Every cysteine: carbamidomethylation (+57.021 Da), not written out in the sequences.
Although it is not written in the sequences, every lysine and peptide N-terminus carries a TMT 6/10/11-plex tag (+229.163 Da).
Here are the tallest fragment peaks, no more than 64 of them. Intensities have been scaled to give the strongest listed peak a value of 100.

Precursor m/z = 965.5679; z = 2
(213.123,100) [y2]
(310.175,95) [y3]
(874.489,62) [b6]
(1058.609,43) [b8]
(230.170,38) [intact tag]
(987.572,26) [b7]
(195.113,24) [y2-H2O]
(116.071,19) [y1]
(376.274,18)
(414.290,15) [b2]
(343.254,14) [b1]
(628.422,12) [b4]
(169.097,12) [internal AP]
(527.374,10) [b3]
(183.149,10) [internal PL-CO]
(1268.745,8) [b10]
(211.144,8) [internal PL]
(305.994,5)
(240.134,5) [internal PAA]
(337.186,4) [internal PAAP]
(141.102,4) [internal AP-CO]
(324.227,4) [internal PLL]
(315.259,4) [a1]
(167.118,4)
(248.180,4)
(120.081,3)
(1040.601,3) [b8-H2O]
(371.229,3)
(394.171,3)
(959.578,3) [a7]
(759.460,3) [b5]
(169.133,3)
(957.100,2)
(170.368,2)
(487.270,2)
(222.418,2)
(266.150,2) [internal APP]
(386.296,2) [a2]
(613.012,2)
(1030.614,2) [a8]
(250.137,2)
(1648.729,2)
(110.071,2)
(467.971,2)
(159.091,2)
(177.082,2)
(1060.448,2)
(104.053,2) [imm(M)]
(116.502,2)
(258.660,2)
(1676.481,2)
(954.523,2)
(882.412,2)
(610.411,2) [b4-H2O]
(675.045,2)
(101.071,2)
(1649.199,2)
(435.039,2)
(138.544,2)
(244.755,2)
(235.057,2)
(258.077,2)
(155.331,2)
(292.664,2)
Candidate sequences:
- IALTMDLAPLLPAAPPP (prob. 99%)
Theoretical neutral mass: 1929.1212 Da
Bond coverage: 12 of 16
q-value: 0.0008
Protein match: UPF0598 protein C8orf82 homolog (Q8VE95)
Location: 202-218
Taxon: Mus musculus
Observed mass: 1929.121 Da
Order taken from the database: P9-L10, L11-A14

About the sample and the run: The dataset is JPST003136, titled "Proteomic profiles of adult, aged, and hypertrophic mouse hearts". Species: Mus musculus. Experimental condition: strain: C57BL/6J; material: heart left ventricle. Protein cleavage by trypsin. The fragmentation method was HCD, and the measurements were made on Q Exactive.